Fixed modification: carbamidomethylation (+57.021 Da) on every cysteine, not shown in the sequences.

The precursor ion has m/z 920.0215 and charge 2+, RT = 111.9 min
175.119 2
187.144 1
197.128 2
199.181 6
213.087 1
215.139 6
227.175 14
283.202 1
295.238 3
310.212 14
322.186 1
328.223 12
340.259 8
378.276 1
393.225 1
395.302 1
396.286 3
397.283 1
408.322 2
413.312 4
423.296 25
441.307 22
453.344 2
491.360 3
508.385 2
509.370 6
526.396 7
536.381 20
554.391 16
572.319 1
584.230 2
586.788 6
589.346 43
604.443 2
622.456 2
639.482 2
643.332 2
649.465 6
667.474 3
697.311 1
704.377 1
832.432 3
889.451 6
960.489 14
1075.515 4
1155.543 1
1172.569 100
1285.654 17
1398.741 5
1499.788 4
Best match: LLLTLLPDAGGADPVAFR [near certain]
Monoisotopic mass: 1838.0302 Da
Share of listed intensity explained: 92%
Bond coverage: 14 of 17
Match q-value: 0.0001
Peak annotations: 175.119 y1, 187.144 internal LT-CO, 197.128 internal PV, 199.181 a2, 213.087 internal PD, 215.139 internal LT, 227.175 b2, 310.212 internal LLT-H2O, 322.186 y2, 328.223 internal LLT, 340.259 b3, 393.225 y3, 413.312 a4, 423.296 b4-H2O, 441.307 b4, 526.396 a5, 536.381 b5-H2O, 554.391 b5, 572.319 y5-NH3, 586.788 y12++, 589.346 y5, 639.482 a6, 643.332 y13++, 649.465 b6-H2O, 667.474 b6, 704.377 y6, 832.432 y8, 889.451 y9, 960.489 y10, 1075.515 y11, 1155.543 y12-NH3, 1172.569 y12, 1285.654 y13, 1398.741 y14, 1499.788 y15

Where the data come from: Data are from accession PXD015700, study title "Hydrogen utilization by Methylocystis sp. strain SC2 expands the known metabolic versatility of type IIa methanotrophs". Source organism: Methylocystis hydrogenophila. Conditions of this sample: strain: SC2; material: cells. The sample was digested using trypsin. These spectra were measured on Q Exactive.